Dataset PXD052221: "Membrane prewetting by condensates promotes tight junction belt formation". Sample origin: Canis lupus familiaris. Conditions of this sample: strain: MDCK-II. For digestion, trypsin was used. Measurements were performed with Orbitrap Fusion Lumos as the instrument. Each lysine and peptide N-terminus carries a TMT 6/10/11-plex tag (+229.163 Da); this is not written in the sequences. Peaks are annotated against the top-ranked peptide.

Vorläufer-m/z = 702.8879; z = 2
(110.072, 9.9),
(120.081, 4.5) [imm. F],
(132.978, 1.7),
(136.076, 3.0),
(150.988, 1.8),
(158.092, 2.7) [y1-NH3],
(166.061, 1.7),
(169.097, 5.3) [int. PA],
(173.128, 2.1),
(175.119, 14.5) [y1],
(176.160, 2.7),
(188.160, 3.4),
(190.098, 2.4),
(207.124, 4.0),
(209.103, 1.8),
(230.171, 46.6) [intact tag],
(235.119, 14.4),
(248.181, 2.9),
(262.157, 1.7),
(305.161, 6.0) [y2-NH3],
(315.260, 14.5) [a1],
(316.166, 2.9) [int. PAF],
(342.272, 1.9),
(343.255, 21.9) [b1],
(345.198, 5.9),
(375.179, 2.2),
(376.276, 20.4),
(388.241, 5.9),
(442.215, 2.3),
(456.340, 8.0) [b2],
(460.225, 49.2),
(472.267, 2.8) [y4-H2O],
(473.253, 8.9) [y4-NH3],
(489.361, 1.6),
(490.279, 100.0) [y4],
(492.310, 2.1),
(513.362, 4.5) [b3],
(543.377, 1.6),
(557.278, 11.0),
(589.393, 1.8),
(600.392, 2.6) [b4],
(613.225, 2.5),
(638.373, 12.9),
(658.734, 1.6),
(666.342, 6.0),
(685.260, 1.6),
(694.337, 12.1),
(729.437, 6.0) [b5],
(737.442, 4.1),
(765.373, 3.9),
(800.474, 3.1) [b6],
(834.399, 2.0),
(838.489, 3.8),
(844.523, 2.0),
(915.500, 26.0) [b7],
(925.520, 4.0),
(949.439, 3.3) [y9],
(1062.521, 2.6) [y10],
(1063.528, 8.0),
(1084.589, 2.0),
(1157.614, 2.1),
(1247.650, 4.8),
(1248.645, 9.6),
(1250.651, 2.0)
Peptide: ILGSEADPAFR
Confidence in the match: 99%
PTMs: only the fixed ones | Precursor error: +0.1 ppm | Share of listed intensity explained: 54% | Bond coverage: 8 of 10 | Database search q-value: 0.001 | Stretches of unproven order: P8-F10